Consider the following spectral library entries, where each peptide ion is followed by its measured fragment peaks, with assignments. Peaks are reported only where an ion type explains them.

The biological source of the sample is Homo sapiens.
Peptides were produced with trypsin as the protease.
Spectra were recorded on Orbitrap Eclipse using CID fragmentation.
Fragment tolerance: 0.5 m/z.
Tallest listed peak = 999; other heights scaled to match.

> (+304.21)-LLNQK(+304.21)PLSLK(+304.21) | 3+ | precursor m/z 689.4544
BEGIN PEAKS
[418.37,114] b1
[451.32,269] y1
[531.49,71] b2
[564.43,199] y2
[565.53,33] y2 13C
[603.45,999] b5^2
[645.50,102] b3
[647.43,119] y6^2
[651.54,181] y3
[652.50,46] y3 13C
[708.58,111] b7^2
[711.52,36] y7^2
[751.88,97] b8^2
[764.66,34] y4
[768.70,132] y8^2
[773.54,72] b4
[774.53,32] b4 13C
[808.58,85] b9^2
[825.08,163] y9^2
[861.57,614] y5
[862.52,113] y5 13C
[1205.79,65] b5
[1206.68,31] b5 13C
END PEAKS
Confidence in the match: confident, 99%

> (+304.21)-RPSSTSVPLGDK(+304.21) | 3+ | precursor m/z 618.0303
BEGIN PEAKS
[417.35,699] b5^2 or y5^2
[451.31,526] y1
[452.15,36] y1 13C
[460.91,299] b6^2
[510.33,999] y7^2 or b7^2
[548.31,92] y2-H2O
[558.92,397] b8^2
[566.43,139] y2
[567.50,49] y2 13C
[606.34,101] y3-NH3 or b9-H2O^2
[623.41,192] y3
[643.95,95] b10^2
[696.51,26] y11^2
[701.47,554] b11^2
[736.58,210] y4
[833.53,753] y5 or b5
[920.64,61] b6
[991.66,133] a7
[1019.68,787] y7
[1020.79,40] y7 13C
[1229.78,68] b9
[1401.79,70] b11
END PEAKS
Confidence in the match: confident, 99%

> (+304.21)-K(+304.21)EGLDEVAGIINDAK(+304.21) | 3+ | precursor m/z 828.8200
BEGIN PEAKS
[451.32,248] y1
[452.30,61] y1 13C
[522.40,334] y2
[553.37,54] y8^2
[576.65,342] b5^2
[637.26,145] y3
[641.18,402] b6^2
[690.63,570] b7^2
[726.21,628] b8^2
[751.43,604] y4
[752.44,275] y4 13C
[754.70,999] b9^2
[811.25,866] b10^2
[864.58,565] y5
[865.62,304] y5 13C
[867.86,415] b11^2
[924.45,87] b12^2
[977.64,44] y6
[982.44,438] b13^2
[1016.65,52] y7-H2O
[1017.88,172] b14^2
[1018.57,108] b4-H2O
[1034.60,177] y7
[1105.72,57] y8
[1333.82,59] y10
[1334.74,54] y10 13C
END PEAKS
Confidence in the match: confident, 99%

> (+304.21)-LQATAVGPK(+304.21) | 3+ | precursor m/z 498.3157
BEGIN PEAKS
[274.73,362] y2^2
[303.23,170] y3^2
[352.79,89] y4^2
[386.26,201] b5-H2O^2
[395.24,229] b5^2
[436.01,22] b6-H2O^2
[444.86,533] b6^2
[451.36,71] y1
[452.27,30] y1 13C
[473.29,999] b7^2
[548.46,651] y2
[549.39,48] y2 13C
[605.41,441] y3
[606.39,51] y3 13C
[704.52,36] y4
[718.55,21] b4
[789.58,100] b5
[888.60,72] b6
[945.60,125] b7
[946.67,24] b7 13C
END PEAKS
Confidence in the match: confident, 99%

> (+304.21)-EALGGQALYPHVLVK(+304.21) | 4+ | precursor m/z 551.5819
BEGIN PEAKS
[366.68,99] b5^2
[430.89,225] b6^2
[450.51,83] y5^2
[451.34,89] y1
[452.39,19] y1 13C
[466.48,795] b7^2
[499.10,353] y6^2
[505.34,104] b2
[506.38,22] b2 13C
[523.06,345] b8^2
[580.68,516] y7^2
[600.42,24] b3-H2O
[618.43,252] b3
[619.43,101] b3 13C
[637.30,999] y8^2
[672.71,588] y9^2
[675.57,171] b4
[676.45,56] b4 13C
[732.48,51] b5
[733.47,29] b5 13C
[771.08,39] b12^2
[860.51,21] b6
END PEAKS
Confidence in the match: confident, 99%

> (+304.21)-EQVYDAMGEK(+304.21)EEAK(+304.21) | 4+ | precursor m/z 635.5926
BEGIN PEAKS
[412.91,81] b4^2
[451.39,746] y1
[452.37,129] y1 13C
[470.49,270] b5^2
[505.99,999] b6^2
[522.47,818] y2
[523.47,196] y2 13C
[562.40,243] b2
[563.37,57] b2 13C
[571.55,477] b7^2
[600.10,384] b8^2
[607.07,204] y5^2
[651.46,196] y3
[652.37,86] y3 13C
[661.46,199] b3
[662.49,81] b3 13C
[664.61,241] b9^2
[671.65,95] y6^2
[700.11,457] y7^2
[762.49,57] y4-H2O
[765.73,111] y8^2
[780.47,199] y4
[781.46,90] y4 13C
[824.50,38] b4
[880.83,447] b10^2
[939.56,69] b5
[1010.59,227] b6
[1011.59,124] b6 13C
[1141.56,64] b7
[1142.62,46] b7 13C
END PEAKS
Confidence in the match: confident, 99%